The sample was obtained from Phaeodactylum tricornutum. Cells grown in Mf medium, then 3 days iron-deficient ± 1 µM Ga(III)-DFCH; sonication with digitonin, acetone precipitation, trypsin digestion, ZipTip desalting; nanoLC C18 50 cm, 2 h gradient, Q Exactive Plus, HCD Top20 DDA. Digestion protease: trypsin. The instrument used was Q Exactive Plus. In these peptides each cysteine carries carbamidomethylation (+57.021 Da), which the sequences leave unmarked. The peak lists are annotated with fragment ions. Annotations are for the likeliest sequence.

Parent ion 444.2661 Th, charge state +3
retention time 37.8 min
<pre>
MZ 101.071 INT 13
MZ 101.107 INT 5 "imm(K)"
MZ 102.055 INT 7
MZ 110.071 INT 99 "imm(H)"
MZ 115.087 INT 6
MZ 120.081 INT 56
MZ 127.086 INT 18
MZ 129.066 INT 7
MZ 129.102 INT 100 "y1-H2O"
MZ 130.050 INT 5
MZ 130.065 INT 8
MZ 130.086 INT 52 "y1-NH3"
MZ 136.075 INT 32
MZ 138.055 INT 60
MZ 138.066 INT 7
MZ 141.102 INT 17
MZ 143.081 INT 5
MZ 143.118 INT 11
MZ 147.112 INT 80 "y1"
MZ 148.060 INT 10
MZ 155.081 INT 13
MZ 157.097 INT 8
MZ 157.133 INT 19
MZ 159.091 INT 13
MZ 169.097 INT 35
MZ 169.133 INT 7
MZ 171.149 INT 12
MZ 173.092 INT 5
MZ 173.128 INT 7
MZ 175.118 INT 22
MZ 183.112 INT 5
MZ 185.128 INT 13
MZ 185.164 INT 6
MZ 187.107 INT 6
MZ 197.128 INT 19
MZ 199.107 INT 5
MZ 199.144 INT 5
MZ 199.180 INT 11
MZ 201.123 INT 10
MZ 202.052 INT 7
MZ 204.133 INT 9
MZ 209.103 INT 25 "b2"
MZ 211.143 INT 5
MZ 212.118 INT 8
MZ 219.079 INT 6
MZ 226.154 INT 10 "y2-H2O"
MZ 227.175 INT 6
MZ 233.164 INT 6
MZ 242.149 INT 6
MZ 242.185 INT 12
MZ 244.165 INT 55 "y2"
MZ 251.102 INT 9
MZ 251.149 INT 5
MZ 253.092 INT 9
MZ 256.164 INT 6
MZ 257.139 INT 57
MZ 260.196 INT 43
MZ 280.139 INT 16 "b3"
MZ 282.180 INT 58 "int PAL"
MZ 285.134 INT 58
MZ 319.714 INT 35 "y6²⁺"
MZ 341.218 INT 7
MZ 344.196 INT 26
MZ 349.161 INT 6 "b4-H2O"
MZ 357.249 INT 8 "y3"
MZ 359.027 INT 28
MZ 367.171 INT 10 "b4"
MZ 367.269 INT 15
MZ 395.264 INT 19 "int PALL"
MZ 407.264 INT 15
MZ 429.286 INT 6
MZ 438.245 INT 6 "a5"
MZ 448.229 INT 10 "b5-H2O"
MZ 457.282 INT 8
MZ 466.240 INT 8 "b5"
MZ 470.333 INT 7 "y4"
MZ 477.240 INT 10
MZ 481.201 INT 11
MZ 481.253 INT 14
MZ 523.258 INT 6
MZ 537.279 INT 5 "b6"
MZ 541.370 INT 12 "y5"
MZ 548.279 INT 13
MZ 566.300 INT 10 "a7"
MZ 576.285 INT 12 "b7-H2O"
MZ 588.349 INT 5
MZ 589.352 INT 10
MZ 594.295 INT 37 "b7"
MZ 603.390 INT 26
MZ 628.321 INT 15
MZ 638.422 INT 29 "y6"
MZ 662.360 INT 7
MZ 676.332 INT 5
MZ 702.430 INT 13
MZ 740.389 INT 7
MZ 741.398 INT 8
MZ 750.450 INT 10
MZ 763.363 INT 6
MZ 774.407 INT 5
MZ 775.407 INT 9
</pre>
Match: AHASVAGVPALLPK 99%
Mods: none | Calculated monoisotopic mass: 1329.7769 Da | Intensity explained: 41% | Protein match: Phosphoglycerate kinase (PTTT1_LOCUS21198, A0A8J9S5R0) | Taxon: Phaeodactylum tricornutum | Neutral mass: 1329.776 Da | Order taken from the database: A1-H2